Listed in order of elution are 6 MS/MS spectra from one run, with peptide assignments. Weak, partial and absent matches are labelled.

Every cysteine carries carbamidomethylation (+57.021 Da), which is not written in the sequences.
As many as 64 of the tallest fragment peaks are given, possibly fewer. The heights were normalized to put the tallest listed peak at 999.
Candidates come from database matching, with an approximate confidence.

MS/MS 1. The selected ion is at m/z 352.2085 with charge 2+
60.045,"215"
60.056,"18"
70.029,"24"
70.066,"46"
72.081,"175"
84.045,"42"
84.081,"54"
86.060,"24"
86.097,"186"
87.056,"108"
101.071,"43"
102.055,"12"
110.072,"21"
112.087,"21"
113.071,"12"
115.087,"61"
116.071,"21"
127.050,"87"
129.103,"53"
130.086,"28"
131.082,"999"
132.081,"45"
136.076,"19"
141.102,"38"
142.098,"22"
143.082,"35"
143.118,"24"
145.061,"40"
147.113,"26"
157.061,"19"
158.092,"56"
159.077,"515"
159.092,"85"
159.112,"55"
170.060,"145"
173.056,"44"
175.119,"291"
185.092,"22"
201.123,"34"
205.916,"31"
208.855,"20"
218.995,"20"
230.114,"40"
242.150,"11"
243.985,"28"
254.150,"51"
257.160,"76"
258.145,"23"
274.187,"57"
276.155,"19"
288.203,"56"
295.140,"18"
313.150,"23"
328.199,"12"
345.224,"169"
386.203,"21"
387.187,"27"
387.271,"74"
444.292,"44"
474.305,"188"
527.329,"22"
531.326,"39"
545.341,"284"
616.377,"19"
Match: SAASLVR (firm, 99%)
Error: +0.0 ppm; Protein's organism: Homo sapiens; Precursor neutral mass: 702.402 Da; Order not fixed by the main ion series: none
Ion assignments: 60.045 = a1; 72.081 = imm. V; 86.097 = imm. L/I; 112.087 = imm. R-NH3; 115.087 = int. AA-CO; 131.082 = a2; 143.082 = int. AA; 158.092 = y1-NH3; 159.077 = b2; 175.119 = y1; 201.123 = int. SL; 230.114 = b3; 257.160 = y2-NH3; 274.187 = y2; 387.271 = y3; 474.305 = y4; 527.329 = y5-H2O; 545.341 = y5; 616.377 = y6

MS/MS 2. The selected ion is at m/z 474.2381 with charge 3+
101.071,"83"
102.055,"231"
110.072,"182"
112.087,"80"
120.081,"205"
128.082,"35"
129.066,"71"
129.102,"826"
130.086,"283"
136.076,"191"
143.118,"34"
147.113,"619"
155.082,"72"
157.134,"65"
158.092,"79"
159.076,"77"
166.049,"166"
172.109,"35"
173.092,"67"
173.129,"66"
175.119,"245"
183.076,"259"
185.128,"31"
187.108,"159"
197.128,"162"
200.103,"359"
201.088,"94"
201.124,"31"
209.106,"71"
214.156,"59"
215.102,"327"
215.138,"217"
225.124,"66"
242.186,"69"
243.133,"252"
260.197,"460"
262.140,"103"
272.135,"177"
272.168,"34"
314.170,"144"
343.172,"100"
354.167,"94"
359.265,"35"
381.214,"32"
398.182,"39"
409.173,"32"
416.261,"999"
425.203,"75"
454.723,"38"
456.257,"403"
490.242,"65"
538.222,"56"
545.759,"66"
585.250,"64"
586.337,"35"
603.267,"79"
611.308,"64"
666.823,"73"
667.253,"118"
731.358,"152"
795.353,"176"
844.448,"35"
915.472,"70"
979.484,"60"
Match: AQLEALKEEM[Oxidation]DK (firm, 99%)
Error: +0.6 ppm; Protein's organism: Homo sapiens; Precursor neutral mass: 1419.692 Da; Order not fixed by the main ion series: A1-Q2, L3-E4
Ion assignments: 101.071 = imm. Q; 102.055 = imm. E; 129.102 = y1-H2O; 130.086 = y1-NH3; 147.113 = y1; 172.109 = a2; 183.076 = b2-NH3; 200.103 = b2; 262.140 = y2; 314.170 = int. LEA; 398.182 = y6(2+); 409.173 = y3; 425.203 = b4-NH3; 454.723 = y7(2+); 490.242 = y8(2+); 538.222 = y4; 545.759 = y9-H2O(2+); 611.308 = y10(2+); 666.823 = y11-NH3(2+); 667.253 = y5; 731.358 = y6-CH4SO; 795.353 = y6; 915.472 = y8-CH4SO; 979.484 = y8

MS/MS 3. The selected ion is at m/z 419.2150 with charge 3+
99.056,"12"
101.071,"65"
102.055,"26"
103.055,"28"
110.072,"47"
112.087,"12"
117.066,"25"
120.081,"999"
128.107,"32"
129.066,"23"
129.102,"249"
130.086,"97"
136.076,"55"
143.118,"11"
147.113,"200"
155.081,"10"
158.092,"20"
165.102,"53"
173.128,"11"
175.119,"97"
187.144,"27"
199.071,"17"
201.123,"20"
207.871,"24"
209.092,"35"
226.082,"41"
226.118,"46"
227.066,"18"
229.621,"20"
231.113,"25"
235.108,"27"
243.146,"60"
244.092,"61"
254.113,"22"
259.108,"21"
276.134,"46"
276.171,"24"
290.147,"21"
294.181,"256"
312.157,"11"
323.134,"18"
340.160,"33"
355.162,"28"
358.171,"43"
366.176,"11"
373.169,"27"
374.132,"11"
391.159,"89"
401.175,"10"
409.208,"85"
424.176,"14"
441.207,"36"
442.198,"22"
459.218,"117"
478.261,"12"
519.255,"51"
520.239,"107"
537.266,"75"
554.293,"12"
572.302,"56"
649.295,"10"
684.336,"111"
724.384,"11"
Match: NKDTLFQDFK (firm, 99%)
Error: -1.0 ppm; Protein's organism: Homo sapiens; Precursor neutral mass: 1254.623 Da; Order not fixed by the main ion series: N1-K2
Ion assignments: 101.071 = imm. Q; 120.081 = imm. F; 129.102 = y1-H2O; 130.086 = y1-NH3; 147.113 = y1; 226.118 = b2-NH3; 243.146 = b2; 244.092 = int. QD; 276.134 = int. FQ; 276.171 = y2-H2O; 294.181 = y2; 340.160 = b3-H2O; 358.171 = b3; 391.159 = int. FQD; 409.208 = y3; 441.207 = b4-H2O; 442.198 = b4-NH3; 459.218 = b4; 519.255 = y4-H2O; 520.239 = y4-NH3; 537.266 = y4; 554.293 = b5-H2O; 572.302 = b5; 684.336 = y5

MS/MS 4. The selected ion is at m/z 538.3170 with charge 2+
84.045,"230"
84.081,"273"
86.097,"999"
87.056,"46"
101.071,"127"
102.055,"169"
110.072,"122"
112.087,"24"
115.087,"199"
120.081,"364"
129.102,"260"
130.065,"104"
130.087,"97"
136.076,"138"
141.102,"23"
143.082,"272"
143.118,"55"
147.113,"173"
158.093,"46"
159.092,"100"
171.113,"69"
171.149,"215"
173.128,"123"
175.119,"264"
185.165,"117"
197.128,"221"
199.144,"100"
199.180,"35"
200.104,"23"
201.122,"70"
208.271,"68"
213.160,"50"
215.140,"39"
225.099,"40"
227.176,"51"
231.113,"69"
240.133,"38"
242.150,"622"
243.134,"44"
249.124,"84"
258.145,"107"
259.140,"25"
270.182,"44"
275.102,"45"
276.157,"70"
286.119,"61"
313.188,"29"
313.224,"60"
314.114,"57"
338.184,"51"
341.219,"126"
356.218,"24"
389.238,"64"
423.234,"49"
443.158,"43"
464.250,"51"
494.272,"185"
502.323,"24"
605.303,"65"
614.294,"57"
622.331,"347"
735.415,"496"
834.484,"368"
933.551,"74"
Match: AAVVIQAFTR (firm, 99%)
Error: +0.8 ppm; Protein's organism: Homo sapiens; Precursor neutral mass: 1074.619 Da; Order not fixed by the main ion series: F8-T9
Ion assignments: 84.045 = imm. Q-NH3; 86.097 = imm. L/I; 101.071 = imm. Q; 112.087 = imm. R-NH3; 115.087 = a2; 120.081 = imm. F; 143.082 = b2; 143.118 = int. AV-CO; 158.093 = y1-NH3; 171.113 = int. AV; 171.149 = int. VV-CO; 175.119 = y1; 185.165 = int. VI-CO; 199.144 = int. VV; 200.104 = int. QA; 213.160 = int. VI; 231.113 = int. FT-H2O; 242.150 = b3; 249.124 = int. FT; 259.140 = y2-NH3; 270.182 = int. AVV; 313.188 = int. IQA; 313.224 = a4; 341.219 = b4; 423.234 = y3; 494.272 = y4; 605.303 = y5-NH3; 622.331 = y5; 735.415 = y6; 834.484 = y7; 933.551 = y8

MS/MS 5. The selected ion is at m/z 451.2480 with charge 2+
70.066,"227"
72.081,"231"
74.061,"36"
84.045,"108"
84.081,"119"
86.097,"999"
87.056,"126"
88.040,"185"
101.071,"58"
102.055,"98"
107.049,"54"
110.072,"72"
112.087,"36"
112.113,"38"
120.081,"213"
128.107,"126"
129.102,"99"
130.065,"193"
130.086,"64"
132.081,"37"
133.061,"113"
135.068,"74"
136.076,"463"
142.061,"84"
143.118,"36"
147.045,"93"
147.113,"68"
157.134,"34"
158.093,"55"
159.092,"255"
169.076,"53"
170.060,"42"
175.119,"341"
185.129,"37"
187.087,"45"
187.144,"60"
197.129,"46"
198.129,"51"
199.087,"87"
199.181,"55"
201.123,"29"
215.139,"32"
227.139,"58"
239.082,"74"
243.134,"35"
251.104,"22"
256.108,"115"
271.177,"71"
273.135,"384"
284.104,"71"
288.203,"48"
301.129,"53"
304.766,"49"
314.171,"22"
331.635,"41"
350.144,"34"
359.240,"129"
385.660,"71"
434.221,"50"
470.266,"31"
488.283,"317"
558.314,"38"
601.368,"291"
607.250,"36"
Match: NWIEALR (firm, 99%)
Error: -0.3 ppm; Protein's organism: Homo sapiens; Precursor neutral mass: 900.481 Da; Order not fixed by the main ion series: N1-W2
Ion assignments: 84.045 = imm. E-H2O; 86.097 = imm. L/I; 87.056 = a1; 102.055 = imm. E; 112.087 = imm. R-NH3; 157.134 = int. AL-CO; 158.093 = y1-NH3; 159.092 = imm. W; 175.119 = y1; 185.129 = int. AL; 215.139 = int. IE-CO; 243.134 = int. IE; 271.177 = y2-NH3; 273.135 = a2; 284.104 = b2-NH3; 288.203 = y2; 301.129 = b2; 314.171 = int. IEA; 359.240 = y3; 488.283 = y4; 601.368 = y5

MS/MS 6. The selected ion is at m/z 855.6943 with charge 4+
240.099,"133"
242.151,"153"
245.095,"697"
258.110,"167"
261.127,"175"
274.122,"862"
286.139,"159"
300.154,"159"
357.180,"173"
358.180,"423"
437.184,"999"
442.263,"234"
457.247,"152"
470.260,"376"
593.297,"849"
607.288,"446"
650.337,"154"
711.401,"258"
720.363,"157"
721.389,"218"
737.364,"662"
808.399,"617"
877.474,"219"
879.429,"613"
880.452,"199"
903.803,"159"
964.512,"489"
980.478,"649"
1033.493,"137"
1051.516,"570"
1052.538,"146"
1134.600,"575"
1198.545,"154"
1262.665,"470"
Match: IAEGVLQPM[Oxidation]IVSAM[Oxidation]LENESIQGLSGVKPTGYR (tentative, 60%)
Precursor neutral mass: 3418.748 Da
Ion assignments: 286.139 = int. EGV; 442.263 = a5; 470.260 = b5; 593.297 = y5; 711.401 = b7; 721.389 = y6; 877.474 = y8; 903.803 = y25(3+); 964.512 = y9; 1134.600 = y11; 1262.665 = y12
Looks chimeric with: LCYVALDFEQEM[Oxidation]ATAASSSSLEK [z=3] - 437.184 = b3; 607.288 = b5; 720.363 = b6; 737.364 = y7; 808.399 = y8; 879.429 = y9; 980.478 = y10; 1051.516 = y11; 1198.545 = y12

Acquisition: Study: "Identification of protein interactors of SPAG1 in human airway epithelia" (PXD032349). The biological source of the sample is Homo sapiens. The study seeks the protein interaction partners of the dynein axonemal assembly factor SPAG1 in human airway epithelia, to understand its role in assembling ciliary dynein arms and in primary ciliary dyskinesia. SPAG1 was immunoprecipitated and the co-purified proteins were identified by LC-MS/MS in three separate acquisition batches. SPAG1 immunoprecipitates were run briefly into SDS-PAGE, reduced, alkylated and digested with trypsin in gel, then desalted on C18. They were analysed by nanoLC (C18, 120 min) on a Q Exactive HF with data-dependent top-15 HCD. enzyme=trypsin. Recorded with HCD fragmentation (instrument: Q Exactive HF).